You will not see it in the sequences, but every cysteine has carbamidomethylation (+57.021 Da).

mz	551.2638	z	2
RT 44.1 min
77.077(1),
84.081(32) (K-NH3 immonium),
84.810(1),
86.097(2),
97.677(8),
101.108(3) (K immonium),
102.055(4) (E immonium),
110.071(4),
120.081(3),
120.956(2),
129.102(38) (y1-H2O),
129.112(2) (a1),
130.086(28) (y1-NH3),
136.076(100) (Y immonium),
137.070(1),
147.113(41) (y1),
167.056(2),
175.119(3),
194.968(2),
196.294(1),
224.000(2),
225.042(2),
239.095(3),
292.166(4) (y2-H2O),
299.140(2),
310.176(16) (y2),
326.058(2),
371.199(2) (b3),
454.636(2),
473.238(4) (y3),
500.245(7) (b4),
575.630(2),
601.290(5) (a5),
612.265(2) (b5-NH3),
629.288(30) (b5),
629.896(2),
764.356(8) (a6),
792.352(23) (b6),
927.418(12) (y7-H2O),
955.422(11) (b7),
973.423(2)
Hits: {"RDVEEYYK": "99%"}
Theoretical neutral mass: 1100.5138 Da; Error: -0.7 ppm; Bonds covered: 5 of 7; From protein: Large ribosomal subunit protein uL29m (LtaPh_0402500, A0A640K7U3); Protein positions: 200-207; Species: Leishmania tarentolae; Order not fixed by the main ion series: R1-V3

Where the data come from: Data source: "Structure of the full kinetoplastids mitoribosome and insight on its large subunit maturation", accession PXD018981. Species listed for the study: Leishmania tarentolae and Trypanosoma cruzi cruzi. Cleaved with trypsin. Instrument used: Q Exactive. Fragmentation used: HCD.